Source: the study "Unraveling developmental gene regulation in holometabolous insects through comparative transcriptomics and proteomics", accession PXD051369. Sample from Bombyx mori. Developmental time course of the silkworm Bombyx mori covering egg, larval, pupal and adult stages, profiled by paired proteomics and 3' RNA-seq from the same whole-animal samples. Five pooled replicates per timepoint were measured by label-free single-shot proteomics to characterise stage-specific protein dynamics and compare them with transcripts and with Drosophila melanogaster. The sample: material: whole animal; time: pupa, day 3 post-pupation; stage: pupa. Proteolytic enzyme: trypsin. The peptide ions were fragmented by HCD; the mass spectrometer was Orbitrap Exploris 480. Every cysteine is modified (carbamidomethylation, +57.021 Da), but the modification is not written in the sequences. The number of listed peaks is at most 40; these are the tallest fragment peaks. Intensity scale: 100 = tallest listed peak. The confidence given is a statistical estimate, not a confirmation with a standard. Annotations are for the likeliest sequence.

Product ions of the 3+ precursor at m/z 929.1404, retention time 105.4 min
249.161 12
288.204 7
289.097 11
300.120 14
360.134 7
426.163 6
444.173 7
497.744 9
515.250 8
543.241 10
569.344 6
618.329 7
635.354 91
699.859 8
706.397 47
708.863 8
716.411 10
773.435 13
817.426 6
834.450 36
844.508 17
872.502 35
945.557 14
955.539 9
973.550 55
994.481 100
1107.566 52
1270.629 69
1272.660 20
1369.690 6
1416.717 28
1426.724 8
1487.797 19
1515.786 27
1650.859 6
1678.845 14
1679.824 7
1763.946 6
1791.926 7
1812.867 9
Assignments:
288.204: y2
635.354: y5
706.397: y6
834.450: y7
994.481: y8
497.744: y8++
1107.566: y9
1270.629: y10
1369.690: y11
1426.724: y12
1812.867: y16
569.344: b5
716.411: b6
773.435: b7
872.502: b8
973.550: b9
1272.660: b12
1416.717: b14
708.863: b14++
1515.786: b15
1678.845: b16
1791.926: b17
618.329: y5-NH3
817.426: y7-NH3
955.539: b9-H2O
699.859: b14-H2O++
844.508: a8
945.557: a9
1487.797: a15
1650.859: a16
1763.946: a17
289.097: internal CQ
300.120: internal PSD
360.134: internal CQA
444.173: internal PSDSG
543.241: internal PSDSGV
Proposed peptide: GRLELFGVTPSDSGVYICQAPSYLR
Match confidence: confident, 99%
Theoretical neutral mass: 2784.3905 Da | Share of listed intensity explained: 96% | Order not fixed by the main ion series: G1-L5, P10-D12, P21-Y23, L24-R25